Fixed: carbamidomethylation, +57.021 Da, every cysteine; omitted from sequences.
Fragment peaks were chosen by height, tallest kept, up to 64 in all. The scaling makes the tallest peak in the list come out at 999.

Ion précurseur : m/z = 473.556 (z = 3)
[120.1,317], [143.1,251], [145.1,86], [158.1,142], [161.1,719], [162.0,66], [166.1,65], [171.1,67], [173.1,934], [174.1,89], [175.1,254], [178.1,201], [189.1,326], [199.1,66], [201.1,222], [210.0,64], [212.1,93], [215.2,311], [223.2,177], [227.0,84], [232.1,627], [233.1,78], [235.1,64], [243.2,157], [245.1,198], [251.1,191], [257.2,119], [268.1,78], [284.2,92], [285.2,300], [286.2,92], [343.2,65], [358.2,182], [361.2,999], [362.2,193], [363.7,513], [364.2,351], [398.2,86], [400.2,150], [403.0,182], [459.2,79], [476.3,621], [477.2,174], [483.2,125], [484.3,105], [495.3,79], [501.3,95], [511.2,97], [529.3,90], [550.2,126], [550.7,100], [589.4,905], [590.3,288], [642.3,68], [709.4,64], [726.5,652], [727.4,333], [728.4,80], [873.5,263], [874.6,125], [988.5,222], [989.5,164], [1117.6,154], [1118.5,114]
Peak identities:
| m/z | ion |
|---|---|
| 361.2 | y3 |
| 589.4 | y5 |
| 161.1 | a2 |
| 726.5 | y6 |
| 232.1 | y2 |
| 476.3 | y4 |
| 363.7 | y6^2 |
| 727.4 | y6 isotope |
| 189.1 | b2 |
| 120.1 | F immonium |
| 215.2 | y2-NH3 |
| 590.3 | y5 isotope |
| 873.5 | y7 |
| 175.1 | y1 |
| 988.5 | y8 |
| 362.2 | y3 isotope |
| 477.2 | y4 isotope |
| 989.5 | y8 isotope |
| 243.2 | y6^3 |
| 1117.6 | y9 |
| 550.2 | y9-H2O^2 |
| 874.6 | y7 isotope |
| 1118.5 | y9 isotope |
| 284.2 | b3-H2O |
| 459.2 | y4-NH3 |
| 171.1 | b2-H2O |
| 343.2 | y3-H2O |
| 709.4 | y6-NH3 |
Assignment: TSLEDFHLDEGR (very high)
PTMs: none; Chemical formula: C60H91N17O23; Monoisotopic mass: 1417.6474 Da; Intensity explained: 62%; Backbone bonds with an ion: 10 of 11

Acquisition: Peptides were produced with trypsin as the protease. Method used for fragmentation: HCD. Fragments were measured at unit resolution, so match them within 0.5 m/z.